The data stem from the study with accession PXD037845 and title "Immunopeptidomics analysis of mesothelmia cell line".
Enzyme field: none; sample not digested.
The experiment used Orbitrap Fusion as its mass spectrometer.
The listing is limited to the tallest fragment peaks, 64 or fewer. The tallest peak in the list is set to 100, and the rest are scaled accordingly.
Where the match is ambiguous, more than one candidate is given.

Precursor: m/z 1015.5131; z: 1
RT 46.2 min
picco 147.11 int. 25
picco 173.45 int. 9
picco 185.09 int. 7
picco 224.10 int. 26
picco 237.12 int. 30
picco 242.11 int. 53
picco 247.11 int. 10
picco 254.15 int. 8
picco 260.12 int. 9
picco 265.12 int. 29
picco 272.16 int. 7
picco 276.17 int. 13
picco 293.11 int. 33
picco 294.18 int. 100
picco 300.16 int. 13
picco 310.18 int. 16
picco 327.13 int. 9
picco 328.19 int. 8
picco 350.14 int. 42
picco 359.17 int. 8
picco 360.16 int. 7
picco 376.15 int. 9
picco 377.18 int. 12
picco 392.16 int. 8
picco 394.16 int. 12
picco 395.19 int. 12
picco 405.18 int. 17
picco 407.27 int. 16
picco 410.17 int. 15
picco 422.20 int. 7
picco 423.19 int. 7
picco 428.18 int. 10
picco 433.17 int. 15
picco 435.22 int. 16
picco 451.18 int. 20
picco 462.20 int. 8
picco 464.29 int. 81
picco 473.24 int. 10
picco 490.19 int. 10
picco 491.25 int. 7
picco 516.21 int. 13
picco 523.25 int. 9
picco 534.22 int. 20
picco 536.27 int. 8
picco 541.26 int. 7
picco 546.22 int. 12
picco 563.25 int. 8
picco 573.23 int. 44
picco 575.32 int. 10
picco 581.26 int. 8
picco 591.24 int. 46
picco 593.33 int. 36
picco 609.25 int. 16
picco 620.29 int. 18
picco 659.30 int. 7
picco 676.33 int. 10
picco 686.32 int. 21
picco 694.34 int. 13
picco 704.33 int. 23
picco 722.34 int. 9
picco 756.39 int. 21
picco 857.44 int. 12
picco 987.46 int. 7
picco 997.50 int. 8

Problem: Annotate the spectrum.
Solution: 147.11 [y1] | 237.12 [internal TY-CO] | 247.11 [internal TY-H2O] | 260.12 [b3] | 265.12 [internal TY] | 276.17 [y2-H2O] | 293.11 [internal YE] | 294.18 [y2] | 300.16 [internal EGI] | 350.14 [internal YEG] | 376.15 [internal TYE-H2O] | 394.16 [internal TYE] | 395.19 [a4] | 405.18 [b4-H2O] | 407.27 [y3] | 423.19 [b4] | 451.18 [internal TYEG] | 464.29 [y4] | 534.22 [b5-H2O] | 575.32 [y5-H2O] | 581.26 [a6] | 591.24 [b6-H2O] | 593.33 [y5] | 609.25 [b6] | 694.34 [a7] | 704.33 [b7-H2O] | 722.34 [b7] | 756.39 [y6] | 857.44 [y7] | 997.50 [precursor-H2O]

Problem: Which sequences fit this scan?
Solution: GTTYEGIFK [very high, 99%]

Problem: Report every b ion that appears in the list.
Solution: b3, b4, b6 and b7.